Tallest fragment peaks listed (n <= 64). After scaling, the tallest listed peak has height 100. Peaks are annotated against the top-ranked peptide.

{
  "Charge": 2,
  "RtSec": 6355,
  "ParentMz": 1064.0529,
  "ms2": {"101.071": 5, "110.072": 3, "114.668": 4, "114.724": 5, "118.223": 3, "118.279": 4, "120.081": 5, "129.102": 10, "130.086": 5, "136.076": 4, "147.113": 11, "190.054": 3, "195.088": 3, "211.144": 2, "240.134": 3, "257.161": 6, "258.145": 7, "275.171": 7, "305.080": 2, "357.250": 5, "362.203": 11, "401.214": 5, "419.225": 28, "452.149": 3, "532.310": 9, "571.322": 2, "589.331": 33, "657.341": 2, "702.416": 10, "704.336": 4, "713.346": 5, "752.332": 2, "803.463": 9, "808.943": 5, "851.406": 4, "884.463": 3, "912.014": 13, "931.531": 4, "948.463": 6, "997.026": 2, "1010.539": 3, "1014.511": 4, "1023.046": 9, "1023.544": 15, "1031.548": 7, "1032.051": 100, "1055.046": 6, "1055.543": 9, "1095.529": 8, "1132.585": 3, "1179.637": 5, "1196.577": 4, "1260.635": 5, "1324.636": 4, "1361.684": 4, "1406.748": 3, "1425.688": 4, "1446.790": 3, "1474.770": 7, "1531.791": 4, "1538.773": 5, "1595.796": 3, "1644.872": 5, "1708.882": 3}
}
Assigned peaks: {"precursor-CH4SO 2+": 1032.051, "y6": 589.331, "y4": 419.225, "y16 2+": 912.014, "y3": 362.203, "y1": 147.113, "y7": 702.416, "y1-H2O": 129.102, "precursor-NH3 2+": 1055.543, "y8": 803.463, "y5": 532.310, "b8": 1095.529, "y2-NH3": 258.145, "y2": 275.171, "b12-CH4SO": 1474.770, "precursor-H2O 2+": 1055.046, "y2-H2O": 257.161, "b7": 948.463, "b12": 1538.773, "y1-NH3": 130.086, "b14-CH4SO": 1644.872, "b11 2+": 713.346, "Imm-Q": 101.071, "y4-H2O": 401.214, "b10-CH4SO": 1260.635, "y11": 1179.637, "Imm-F": 120.081, "b11-H2O 2+": 704.336, "b10": 1324.636, "b11-CH4SO": 1361.684, "b9": 1196.577, "b11": 1425.688, "b13-CH4SO": 1531.791, "b13": 1595.796, "b14": 1708.882, "b7-CH4SO": 884.463, "b9-CH4SO": 1132.585, "b3": 452.149, "b1": 190.054, "b5-CH4SO": 657.341, "y6-H2O": 571.322, "b2": 305.080}
Interpretation: [Acetyl]-M[Oxidation]DFLRNLFTQTLGLGSQK
Confidence: very strong, 99%
Precursor error: +3.9 ppm
Intensity explained: 80%
Bonds covered: 14 of 17
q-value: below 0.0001

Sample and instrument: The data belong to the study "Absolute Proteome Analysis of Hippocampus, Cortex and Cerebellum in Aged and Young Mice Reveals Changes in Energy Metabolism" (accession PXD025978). Source species: Mus musculus. Experimental condition: strain: C57BL/10J; extract: SDS lysate, MED FASP LysC and trypsin digest. Enzymatic digestion was performed using trypsin. Precursors were fragmented using HCD; instrument: Q Exactive HF.